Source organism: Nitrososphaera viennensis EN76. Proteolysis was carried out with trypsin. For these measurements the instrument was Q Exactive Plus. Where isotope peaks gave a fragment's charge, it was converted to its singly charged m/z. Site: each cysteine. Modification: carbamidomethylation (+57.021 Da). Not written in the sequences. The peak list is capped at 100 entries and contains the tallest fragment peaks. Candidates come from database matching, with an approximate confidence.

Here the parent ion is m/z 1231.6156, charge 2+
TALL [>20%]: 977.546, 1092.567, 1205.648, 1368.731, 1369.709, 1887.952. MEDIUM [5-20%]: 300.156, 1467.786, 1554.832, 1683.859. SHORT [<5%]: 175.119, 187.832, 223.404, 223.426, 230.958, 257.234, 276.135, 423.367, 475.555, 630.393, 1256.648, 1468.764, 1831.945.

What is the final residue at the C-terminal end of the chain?
R = arginine.

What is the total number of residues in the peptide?
It has 23 residues.

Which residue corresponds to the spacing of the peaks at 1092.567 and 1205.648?
The gap is 113.081, which matches leucine or isoleucine (L/I), residue mass 113.084.

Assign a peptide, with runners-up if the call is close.
LADAGFGFESVYIDPSYSAAILR (0.99)

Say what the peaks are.
175.119 -> y1, 276.135 -> int. AGF, 300.156 -> b3, 630.393 -> y6, 977.546 -> y9, 1092.567 -> y10, 1205.648 -> y11, 1368.731 -> y12, 1467.786 -> y13, 1554.832 -> y14, 1683.859 -> y15, 1887.952 -> y17

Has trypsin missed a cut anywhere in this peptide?
No site was missed.